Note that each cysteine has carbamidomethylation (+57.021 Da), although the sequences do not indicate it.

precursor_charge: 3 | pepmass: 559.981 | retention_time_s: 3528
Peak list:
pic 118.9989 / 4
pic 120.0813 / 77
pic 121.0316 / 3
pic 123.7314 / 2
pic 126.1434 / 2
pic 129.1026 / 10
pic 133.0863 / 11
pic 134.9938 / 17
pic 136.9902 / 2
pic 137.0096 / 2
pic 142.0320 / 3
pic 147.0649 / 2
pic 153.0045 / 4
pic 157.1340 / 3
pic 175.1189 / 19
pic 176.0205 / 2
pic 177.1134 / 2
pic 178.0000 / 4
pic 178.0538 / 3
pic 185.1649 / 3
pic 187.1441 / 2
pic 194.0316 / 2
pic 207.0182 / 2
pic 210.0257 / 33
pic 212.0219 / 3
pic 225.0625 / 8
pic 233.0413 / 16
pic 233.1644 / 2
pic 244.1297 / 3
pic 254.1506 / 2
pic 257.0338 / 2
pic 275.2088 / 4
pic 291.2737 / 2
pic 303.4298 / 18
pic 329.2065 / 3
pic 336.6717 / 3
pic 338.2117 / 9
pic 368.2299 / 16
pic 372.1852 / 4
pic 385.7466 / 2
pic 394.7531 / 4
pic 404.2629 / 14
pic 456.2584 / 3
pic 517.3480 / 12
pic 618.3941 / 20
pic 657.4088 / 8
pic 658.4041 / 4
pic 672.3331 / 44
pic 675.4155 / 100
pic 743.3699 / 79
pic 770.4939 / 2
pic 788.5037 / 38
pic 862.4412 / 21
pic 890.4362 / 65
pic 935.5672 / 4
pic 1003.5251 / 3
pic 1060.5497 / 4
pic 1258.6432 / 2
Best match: ARIDTDAFLGTLTKR
Confidence in the match: 99%
PTMs: none | Intensity explained: 73% | Bonds covered: 9 of 14 | Protein: Cytokine-like nuclear factor N-PAC (Dvir\GJ17926, A0A0Q9W7W0) | Protein positions: 274-288 | Neutral mass: 1676.921 Da | Stretches of unproven order: A1-D4, T5-D6, T13-K14
Matched peaks: y6 675.4155, b7 743.3699, immonium F 120.0813, b8 890.4362, b6 672.3331, y7 788.5037, a8 862.4412, y5 618.3941, y1 175.1189, y3 404.2629, y4 517.3480, y6++ 338.2117, y6-H2O 657.4088, y7++ 394.7531, b7++ 372.1852, y8 935.5672, b10 1060.5497, b4 456.2584, y6-H2O++ 329.2065, b9 1003.5251, b6++ 336.6717, y7-H2O 770.4939, y7-H2O++ 385.7466

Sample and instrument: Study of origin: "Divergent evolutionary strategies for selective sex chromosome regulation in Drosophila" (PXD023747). The sample comes from Drosophila virilis. FLAG pull-down; on-bead trypsin digestion, reduction, alkylation, desalting; Ultimate 3000 nanoLC, 15 cm ReproSil C18-AQ column, 50-min acetonitrile gradient; Q Exactive HF, data-dependent top-10 acquisition, label-free. Sample conditions: treatment: FLAG pull-down of MSL2vir-FLAG; extract: anti-FLAG affinity purification, on-bead tryptic digest. Proteolytic enzyme: trypsin. Tandem mass spectra were obtained on Q Exactive HF by means of HCD fragmentation.